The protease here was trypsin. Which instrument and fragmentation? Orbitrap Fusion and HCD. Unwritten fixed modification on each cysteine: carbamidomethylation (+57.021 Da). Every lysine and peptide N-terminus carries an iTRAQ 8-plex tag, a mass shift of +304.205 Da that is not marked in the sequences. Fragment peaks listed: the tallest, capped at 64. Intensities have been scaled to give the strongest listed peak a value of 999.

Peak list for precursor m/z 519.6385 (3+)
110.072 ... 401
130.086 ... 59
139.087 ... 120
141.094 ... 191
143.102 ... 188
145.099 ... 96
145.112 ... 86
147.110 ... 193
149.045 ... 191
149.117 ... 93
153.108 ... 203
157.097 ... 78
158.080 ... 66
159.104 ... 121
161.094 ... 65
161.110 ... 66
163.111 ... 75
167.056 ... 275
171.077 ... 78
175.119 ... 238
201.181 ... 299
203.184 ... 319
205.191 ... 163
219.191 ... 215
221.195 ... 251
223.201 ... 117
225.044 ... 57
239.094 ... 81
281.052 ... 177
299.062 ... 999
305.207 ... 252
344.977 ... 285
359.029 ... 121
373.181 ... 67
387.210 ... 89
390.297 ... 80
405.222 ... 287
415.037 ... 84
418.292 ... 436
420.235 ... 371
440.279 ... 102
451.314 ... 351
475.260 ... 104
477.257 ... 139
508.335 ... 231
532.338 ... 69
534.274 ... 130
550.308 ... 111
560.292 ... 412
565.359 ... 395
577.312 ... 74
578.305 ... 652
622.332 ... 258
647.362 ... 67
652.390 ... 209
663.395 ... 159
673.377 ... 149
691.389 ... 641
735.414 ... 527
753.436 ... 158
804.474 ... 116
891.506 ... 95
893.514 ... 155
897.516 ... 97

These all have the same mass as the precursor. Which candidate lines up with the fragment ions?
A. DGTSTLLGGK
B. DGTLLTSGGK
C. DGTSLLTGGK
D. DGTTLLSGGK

Option: B; peptide: DGTLLTSGGK.

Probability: 0.99
Annotation: 578.305 is b3 | 691.389 is b4 | 560.292 is b3-H2O | 565.359 is y3 | 420.235 is b1 | 451.314 is y1 | 508.335 is y2 | 652.390 is y4 | 663.395 is a4 | 753.436 is y5 | 673.377 is b4-H2O | 477.257 is b2 | 804.474 is b5 | 550.308 is a3